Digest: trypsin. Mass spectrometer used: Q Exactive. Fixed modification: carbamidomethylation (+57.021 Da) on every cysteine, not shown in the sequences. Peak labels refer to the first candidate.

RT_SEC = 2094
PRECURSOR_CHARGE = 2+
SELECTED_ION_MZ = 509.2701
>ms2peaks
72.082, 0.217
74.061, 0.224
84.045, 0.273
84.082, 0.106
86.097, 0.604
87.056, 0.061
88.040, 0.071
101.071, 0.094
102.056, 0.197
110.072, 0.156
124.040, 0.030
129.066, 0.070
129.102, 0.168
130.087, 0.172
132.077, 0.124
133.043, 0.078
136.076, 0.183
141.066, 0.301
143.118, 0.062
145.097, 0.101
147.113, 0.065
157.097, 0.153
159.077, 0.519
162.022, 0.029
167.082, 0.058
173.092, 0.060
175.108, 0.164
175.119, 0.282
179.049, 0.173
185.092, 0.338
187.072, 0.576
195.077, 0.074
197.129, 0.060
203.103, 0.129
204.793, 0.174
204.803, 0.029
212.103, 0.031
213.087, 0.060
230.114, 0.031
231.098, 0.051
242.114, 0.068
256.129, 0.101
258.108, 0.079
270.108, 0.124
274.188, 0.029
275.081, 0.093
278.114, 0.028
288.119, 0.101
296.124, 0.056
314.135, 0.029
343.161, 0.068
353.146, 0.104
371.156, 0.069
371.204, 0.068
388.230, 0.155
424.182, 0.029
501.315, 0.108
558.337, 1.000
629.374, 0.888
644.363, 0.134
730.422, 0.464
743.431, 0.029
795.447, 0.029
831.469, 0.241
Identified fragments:
y1 +R: 175.119
y2 +V: 274.188
y3 +N: 388.230
y4 +I: 501.315
y5 +G: 558.337
y6 +A: 629.374
y7 +T: 730.422
y8 +T: 831.469
b2 +GE: 187.072
b3 +T: 288.119
y3-NH3: 371.204
b3-H2O: 270.108
b4-H2O: 371.156
a2: 159.077
int AG-CO: 101.071
int AG: 129.066
int TA-CO: 145.097
int TA: 173.092
int TT-CO: 175.108
int TT-H2O: 185.092
int TT: 203.103
int TAG-H2O: 212.103
int ET-H2O: 213.087
int TAG: 230.114
int ET: 231.098
V immonium: 72.082
T immonium: 74.061
E-H2O immonium: 84.045
L/I immonium: 86.097
N immonium: 87.056
E immonium: 102.056
Potential peptides: {"GETTAGINVR": "99%"}
Calculated monoisotopic mass: 1016.5251 Da; Explained intensity: 70%; Backbone bonds with an ion: 8 of 9; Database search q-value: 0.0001; Precursor neutral mass: 1016.526 Da; Order taken from the database: G1-E2